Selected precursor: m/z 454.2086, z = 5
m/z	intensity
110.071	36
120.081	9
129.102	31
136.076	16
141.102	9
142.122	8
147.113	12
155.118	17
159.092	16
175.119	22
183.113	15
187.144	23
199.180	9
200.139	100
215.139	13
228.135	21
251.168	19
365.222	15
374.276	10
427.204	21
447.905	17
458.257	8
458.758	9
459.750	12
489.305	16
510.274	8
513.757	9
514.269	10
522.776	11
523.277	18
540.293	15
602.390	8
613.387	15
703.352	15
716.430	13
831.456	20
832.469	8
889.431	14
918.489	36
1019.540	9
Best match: VPM(ox)M(ox)LQDQEHHWYLHDR
Chance of being right: 90%
Runners-up: none
Mods: oxidation on M3 and oxidation on M4
Chemical formula: C99H143N29O29S2
Bonds covered: 5 of 16
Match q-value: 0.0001
Protein's organism: Homo sapiens
Precursor neutral mass: 2266.007 Da
Annotation: y1 = 175.119; y3 = 427.204; y4 = 540.293; y5 = 703.352; y6 = 889.431; imm H = 110.071; imm Y = 136.076; imm W = 159.092

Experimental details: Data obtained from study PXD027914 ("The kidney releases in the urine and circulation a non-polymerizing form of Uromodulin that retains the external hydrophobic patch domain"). In terms of species, the sample is from Homo sapiens. Experimental condition: material: urine; method: Orbitrap Exploris 480, FAIMS 3 compensation voltages, 180 min gradient. Proteins were cut into peptides with trypsin. Which fragmentation method? HCD.